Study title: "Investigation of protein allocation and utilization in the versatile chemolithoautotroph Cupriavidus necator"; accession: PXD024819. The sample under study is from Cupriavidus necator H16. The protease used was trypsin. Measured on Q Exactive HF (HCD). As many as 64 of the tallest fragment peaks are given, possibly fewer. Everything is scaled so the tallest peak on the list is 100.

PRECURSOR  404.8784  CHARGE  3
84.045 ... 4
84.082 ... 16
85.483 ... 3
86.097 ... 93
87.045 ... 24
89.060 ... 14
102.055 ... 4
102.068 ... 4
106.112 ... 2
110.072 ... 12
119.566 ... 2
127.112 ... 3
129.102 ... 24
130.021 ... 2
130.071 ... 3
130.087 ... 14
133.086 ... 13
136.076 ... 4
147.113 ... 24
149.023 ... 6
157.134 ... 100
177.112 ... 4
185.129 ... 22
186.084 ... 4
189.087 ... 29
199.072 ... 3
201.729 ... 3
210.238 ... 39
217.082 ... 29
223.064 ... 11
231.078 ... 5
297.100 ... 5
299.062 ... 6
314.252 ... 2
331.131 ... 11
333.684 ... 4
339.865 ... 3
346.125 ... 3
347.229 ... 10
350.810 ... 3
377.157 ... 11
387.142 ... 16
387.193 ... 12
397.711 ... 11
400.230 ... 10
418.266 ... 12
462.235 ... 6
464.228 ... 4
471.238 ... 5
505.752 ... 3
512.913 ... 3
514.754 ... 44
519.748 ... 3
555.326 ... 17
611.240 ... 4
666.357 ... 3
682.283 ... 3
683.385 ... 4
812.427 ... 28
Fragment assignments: 147.113: y1 +K | 347.229: y3 +SL | 418.266: y4 +A | 555.326: y5 +H | 683.385: y6 +Q | 812.427: y7 +E | 471.238: y8^2+ +E | 514.754: y9^2+ +S | 185.129: b2 +AL | 129.102: y1-H2O | 130.087: y1-NH3 | 666.357: y6-NH3 | 333.684: y6-NH3^2+ | 397.711: y7-H2O^2+ | 462.235: y8-H2O^2+ | 505.752: y9-H2O^2+ | 157.134: a2 | 189.087: SE-CO internal | 199.072: SE-H2O internal | 217.082: SE internal | 346.125: SEE internal | 84.045: E-H2O immonium | 84.082: K-NH3 immonium | 86.097: L/I immonium | 102.055: E immonium | 110.072: H immonium
Candidates:
  ALSEEQHASLK (prob. 0.99)
Modified residues: none; Calculated mass: 1211.6146 Da; Error: -1.0 ppm; Share of listed intensity explained: 68%; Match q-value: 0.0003; Source protein: 3-oxoacyl-[acyl-carrier-protein] reductase (fabG, Q0K8M1); Protein positions: 196-206; Neutral mass: 1211.613 Da; Stretches of unproven order: A1-L2, S9-L10